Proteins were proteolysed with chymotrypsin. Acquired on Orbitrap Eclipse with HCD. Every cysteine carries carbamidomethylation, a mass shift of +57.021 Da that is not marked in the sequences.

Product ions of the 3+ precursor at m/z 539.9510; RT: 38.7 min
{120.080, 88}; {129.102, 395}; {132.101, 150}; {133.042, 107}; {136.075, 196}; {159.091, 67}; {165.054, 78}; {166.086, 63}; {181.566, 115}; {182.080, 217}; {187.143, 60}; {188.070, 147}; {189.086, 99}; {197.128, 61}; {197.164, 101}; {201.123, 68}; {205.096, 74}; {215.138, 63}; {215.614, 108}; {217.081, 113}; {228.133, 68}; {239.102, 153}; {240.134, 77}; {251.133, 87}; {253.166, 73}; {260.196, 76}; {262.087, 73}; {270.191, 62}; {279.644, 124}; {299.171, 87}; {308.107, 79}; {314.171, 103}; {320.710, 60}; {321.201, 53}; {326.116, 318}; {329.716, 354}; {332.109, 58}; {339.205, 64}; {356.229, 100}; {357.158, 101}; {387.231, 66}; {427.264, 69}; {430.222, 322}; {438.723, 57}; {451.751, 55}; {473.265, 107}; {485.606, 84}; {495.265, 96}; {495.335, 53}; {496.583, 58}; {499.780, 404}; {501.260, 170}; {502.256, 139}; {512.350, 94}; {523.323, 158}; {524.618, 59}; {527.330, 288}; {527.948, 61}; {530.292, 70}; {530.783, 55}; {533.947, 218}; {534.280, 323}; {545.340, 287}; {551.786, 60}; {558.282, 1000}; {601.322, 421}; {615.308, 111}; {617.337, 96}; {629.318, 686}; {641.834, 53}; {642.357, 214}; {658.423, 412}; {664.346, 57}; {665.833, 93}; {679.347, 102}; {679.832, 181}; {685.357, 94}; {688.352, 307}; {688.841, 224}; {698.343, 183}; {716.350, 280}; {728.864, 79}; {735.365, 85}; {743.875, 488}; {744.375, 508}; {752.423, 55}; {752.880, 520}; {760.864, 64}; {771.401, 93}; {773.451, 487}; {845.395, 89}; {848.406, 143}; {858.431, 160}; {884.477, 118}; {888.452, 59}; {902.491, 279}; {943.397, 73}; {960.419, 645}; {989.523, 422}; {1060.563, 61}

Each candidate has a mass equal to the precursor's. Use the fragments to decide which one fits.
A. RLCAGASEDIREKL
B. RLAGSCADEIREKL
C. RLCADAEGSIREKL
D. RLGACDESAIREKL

Candidate A, RLCAGASEDIREKL.

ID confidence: 0.99
Annotation:
- 132.101: y1
- 133.042: C(cam) immonium
- 189.086: int SE-CO
- 215.614: b3++
- 217.081: int SE
- 251.133: b4++
- 253.166: b2-NH3
- 260.196: y2
- 270.191: b2
- 279.644: b5++
- 320.710: y5-H2O++
- 321.201: y5-NH3++
- 329.716: y5++
- 332.109: int SED
- 387.231: y6++
- 430.222: b3
- 451.751: y7++
- 473.265: a4
- 495.265: y8++
- 501.260: b4
- 527.330: y4-H2O
- 530.783: y9++
- 533.947: p-H2O+++
- 534.280: p-NH3+++
- 545.340: y4
- 558.282: b5
- 601.322: a6
- 615.308: b11++
- 629.318: b6
- 658.423: y5
- 679.832: b12++
- 688.352: a7
- 698.343: b7-H2O
- 716.350: b7
- 735.365: b13-NH3++
- 743.875: b13++
- 744.375: b13++ 13C
- 773.451: y6
- 845.395: b8
- 884.477: y7-H2O
- 902.491: y7
- 943.397: b9-NH3
- 960.419: b9
- 989.523: y8
- 1060.563: y9